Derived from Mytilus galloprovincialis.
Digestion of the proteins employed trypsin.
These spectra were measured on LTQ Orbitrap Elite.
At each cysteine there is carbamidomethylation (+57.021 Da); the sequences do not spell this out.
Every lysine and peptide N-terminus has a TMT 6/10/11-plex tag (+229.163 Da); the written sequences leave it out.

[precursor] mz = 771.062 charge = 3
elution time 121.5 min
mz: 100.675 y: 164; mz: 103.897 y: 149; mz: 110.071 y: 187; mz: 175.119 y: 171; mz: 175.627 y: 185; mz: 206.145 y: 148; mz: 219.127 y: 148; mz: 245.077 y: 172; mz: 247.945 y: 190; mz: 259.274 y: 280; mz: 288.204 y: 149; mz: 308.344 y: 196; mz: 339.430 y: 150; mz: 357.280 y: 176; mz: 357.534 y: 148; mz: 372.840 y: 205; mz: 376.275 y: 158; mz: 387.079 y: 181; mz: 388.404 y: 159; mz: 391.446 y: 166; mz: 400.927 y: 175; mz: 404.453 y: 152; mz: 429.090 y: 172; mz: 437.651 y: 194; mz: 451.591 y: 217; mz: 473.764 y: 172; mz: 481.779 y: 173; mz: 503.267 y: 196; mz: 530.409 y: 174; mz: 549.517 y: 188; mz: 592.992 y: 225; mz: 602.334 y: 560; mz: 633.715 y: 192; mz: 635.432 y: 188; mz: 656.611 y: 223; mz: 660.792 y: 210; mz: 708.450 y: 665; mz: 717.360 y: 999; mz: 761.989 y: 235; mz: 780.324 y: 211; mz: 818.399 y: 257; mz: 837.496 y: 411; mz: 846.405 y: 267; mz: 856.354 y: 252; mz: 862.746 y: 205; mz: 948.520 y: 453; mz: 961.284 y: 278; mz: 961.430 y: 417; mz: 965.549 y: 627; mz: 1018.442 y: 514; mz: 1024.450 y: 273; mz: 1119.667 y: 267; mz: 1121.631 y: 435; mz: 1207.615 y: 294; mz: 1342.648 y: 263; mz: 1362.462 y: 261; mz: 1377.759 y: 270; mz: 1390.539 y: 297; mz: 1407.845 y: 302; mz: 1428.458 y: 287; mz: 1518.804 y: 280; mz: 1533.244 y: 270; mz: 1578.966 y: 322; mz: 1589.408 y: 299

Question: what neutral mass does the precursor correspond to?
Taking the proton mass 1.00728 off the m/z and then multiplying by 3 gives 2310.164 Da.

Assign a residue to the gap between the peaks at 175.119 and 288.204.
The step is 113.085; leucine or isoleucine (L/I) has residue mass 113.084 and matches it.

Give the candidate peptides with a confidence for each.
DASVDEDGTAGVQEGLIHIR (99%)

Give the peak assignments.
{"717.36": "b5", "708.45": "y6", "965.55": "y8", "602.33": "b4", "1018.44": "b8", "948.52": "y8-NH3", "1121.63": "y10", "961.43": "b7", "837.50": "y7", "846.41": "b6", "503.27": "b3", "110.07": "imm H", "175.12": "y1", "288.20": "y2"}